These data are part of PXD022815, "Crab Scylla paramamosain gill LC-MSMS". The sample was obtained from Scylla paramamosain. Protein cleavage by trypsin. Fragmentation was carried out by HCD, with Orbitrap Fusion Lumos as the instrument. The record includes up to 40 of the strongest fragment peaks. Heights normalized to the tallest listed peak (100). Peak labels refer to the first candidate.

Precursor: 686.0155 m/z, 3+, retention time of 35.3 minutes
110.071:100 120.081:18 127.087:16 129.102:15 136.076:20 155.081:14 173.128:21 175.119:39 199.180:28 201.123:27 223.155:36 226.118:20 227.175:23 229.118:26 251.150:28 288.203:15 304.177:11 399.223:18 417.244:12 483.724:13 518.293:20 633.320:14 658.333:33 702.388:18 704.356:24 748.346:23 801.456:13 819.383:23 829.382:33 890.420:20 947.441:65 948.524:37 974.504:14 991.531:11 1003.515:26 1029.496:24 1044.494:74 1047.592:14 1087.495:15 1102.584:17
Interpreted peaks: no ion series assigned
Top hit: no peptide assigned
Measured neutral mass: 2055.025 Da